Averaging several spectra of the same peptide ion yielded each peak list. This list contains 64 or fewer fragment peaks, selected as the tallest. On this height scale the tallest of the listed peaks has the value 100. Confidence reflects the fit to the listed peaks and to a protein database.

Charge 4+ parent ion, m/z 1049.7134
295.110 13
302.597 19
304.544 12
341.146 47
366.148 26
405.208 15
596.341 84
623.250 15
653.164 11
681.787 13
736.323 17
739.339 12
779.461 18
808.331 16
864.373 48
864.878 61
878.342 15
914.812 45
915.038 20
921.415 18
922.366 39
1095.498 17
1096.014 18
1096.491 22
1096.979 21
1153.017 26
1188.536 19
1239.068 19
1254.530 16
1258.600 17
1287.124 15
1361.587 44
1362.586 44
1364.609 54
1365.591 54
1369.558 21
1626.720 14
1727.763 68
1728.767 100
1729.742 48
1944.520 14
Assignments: y4+ 405.208; y7+ 736.323; y13+ 1364.609; y16+ 1727.763; y16++ 864.373; y20++ 1095.498; y21++ 1188.536; y22++ 1239.068; b2+ 295.110; b3+ 366.148; b5+ 623.250; b8+ 808.331; b9+ 922.366; b13+ 1361.587; int. PDQ 341.146; y16++ 13C 864.878; y20++ 13C 1096.014; b13+ 13C 1362.586; y13+ 13C 1365.591; y16+ 13C 1728.767; y16+ 13C2 1729.742
ID: MYAEQGGANPDQVLNMTWN(deam)YAIPHEPSSEEVAMESNGK
P(correct): 0.80
Could also be: MYAEQGGANPDQVLNMTWNYAIPHEPSSEEVAMESN(deam)GK (prob. 0.05)
The peaks do not settle the modification site.
Protein's organism: Escherichia coli

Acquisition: Sample from Escherichia coli. Fragmentation by HCD.